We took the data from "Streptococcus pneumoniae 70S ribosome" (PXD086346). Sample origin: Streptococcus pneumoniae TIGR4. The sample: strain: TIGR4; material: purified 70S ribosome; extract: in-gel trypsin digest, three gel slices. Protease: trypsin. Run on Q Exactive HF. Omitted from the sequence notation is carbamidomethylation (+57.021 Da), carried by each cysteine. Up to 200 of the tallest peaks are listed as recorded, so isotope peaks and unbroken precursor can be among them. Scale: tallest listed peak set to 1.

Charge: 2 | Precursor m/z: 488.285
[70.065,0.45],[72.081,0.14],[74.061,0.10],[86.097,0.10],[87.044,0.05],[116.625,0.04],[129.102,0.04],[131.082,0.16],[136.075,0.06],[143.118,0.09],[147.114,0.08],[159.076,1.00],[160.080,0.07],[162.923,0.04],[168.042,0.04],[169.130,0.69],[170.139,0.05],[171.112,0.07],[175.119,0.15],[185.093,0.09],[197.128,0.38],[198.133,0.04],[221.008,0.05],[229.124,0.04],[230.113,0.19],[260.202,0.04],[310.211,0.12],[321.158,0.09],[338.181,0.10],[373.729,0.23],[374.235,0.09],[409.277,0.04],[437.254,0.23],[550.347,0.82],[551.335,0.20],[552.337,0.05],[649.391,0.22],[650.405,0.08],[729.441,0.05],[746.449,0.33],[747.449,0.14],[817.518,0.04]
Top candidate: TGAPVLVYR
Certainty: firm, 99%
Alternative assignments: nothing close
Mods: none
Elemental formula: C45H74N12O12
Bond coverage: 6 of 8
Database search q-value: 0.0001
Protein match: Capsular polysaccharide biosynthesis protein Cps4K (cps4K, A0A0H2UNG2)
Residues: 139-147
Neutral mass: 974.555 Da
Assigned peaks:
159.076: b2+
70.065: immonium P
197.128: internal PV
746.449: y6+
437.254: y3+
373.729: y6++
649.391: y5+
230.113: b3+
131.082: a2+
175.119: y1+
747.449: y6+ iso1
72.081: immonium V
310.211: internal PVL
86.097: immonium L/I
338.181: y2+
74.061: a1+
374.235: y6++ iso1
321.158: y2-NH3+
160.080: b2+ iso1
136.075: immonium Y
729.441: y6-NH3+
198.133: internal PV iso1
409.277: internal PVLV